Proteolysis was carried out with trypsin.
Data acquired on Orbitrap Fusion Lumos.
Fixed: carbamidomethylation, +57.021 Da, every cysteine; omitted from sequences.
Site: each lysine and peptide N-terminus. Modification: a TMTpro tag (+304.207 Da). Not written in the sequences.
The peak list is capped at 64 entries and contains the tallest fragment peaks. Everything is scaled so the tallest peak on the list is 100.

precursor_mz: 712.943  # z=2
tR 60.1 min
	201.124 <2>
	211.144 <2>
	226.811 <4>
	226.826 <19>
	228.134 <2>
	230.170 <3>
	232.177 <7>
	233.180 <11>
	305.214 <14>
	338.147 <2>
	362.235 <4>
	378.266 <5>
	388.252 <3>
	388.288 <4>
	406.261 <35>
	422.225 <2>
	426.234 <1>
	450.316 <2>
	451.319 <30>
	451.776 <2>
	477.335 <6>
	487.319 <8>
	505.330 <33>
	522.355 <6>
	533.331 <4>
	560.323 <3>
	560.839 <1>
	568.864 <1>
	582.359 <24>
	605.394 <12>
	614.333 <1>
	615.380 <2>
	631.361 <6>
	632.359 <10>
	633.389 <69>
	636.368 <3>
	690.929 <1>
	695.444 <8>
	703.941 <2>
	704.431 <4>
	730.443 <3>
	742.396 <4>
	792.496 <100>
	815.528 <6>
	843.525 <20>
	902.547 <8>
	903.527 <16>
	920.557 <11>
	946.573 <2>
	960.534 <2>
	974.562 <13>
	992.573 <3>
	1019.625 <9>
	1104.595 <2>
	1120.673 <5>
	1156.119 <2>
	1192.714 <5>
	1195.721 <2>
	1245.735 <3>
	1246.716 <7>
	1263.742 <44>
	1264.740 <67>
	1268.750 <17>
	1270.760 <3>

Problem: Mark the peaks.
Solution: 451.319 y1 +K; 582.359 y2 +M; 695.444 y3 +L; 792.496 y4 +P; 920.557 y5 +Q; 1019.625 y6 +V; 406.261 b1 +T; 505.330 b2 +V; 633.389 b3 +Q; 730.443 b4 +P; 843.525 b5 +L; 974.562 b6 +M; 903.527 y5-NH3; 487.319 b2-H2O; 615.380 b3-H2O; 378.266 a1; 477.335 a2; 605.394 a3; 815.528 a5; 946.573 a6; 703.941 parent-H2O++; 704.431 parent-NH3++; 211.144 internal PL; 228.134 internal VQ; 305.214 cleaved tag

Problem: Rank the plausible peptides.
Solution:
1. TVQPLMK (99%)

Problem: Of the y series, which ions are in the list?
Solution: y1, y2, y3, y4, y5 and y6.

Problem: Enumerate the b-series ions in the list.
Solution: b1, b2, b3, b4, b5 and b6.

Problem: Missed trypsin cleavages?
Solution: No missed cleavages.

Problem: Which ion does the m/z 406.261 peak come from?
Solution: For m/z 406.261, the assignment is b1: the first residue (T), charge 1+.